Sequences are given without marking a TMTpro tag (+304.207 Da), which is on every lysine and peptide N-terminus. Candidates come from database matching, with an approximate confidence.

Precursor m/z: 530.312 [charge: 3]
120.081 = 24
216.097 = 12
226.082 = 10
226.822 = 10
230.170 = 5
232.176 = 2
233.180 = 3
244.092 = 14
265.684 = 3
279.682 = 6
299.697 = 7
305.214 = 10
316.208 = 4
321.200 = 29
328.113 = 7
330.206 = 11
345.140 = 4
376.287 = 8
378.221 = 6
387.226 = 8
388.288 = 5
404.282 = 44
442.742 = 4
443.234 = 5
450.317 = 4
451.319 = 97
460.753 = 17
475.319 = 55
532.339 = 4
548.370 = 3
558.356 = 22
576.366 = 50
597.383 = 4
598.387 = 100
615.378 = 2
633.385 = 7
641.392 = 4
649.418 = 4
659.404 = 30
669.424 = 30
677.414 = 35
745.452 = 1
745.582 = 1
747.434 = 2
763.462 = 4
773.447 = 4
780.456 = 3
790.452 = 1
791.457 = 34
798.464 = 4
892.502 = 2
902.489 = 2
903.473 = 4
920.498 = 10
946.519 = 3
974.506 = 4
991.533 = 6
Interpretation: VATTNEAFK
Est. probability: 99%
Runners-up: none in contention
Elemental formula: C59[13C]14H119N13[15N]4O21
Monoisotopic mass: 1587.9118 Da
Intensity explained: 80%
Cleavages seen: 8 of 8
From protein: succinate dehydrogenase (sdhA, Q6MRQ0)
Residues: 470-478
Species: Bdellovibrio bacteriovorus
Observed mass: 1587.914 Da
Order taken from the database: none
Peaks accounted for: 120.081 imm(F), 216.097 internal TN, 226.082 internal NE-H2O, 244.092 internal NE, 299.697 y2(2+), 305.214 intact tag, 345.140 internal TNE, 376.287 a1, 404.282 b1, 451.319 y1, 475.319 b2, 548.370 a3, 558.356 b3-H2O, 576.366 b3, 598.387 y2, 649.418 a4, 659.404 b4-H2O, 669.424 y3, 677.414 b4, 763.462 a5, 773.447 b5-H2O, 780.456 y4-H2O, 791.457 b5, 798.464 y4, 892.502 a6, 902.489 b6-H2O, 903.473 b6-NH3, 920.498 b6, 974.506 b7-NH3, 991.533 b7

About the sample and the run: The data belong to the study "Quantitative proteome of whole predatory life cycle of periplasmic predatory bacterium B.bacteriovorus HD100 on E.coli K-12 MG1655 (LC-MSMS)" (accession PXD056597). The sample under study is from Bdellovibrio bacteriovorus HD100. The sample: strain: HD100 and K-12 MG1655; material: cell pellet; genotype: wild type; medium: Ca/HEPES buffer. Enzyme: trypsin. Analysis was carried out on Orbitrap Fusion Lumos.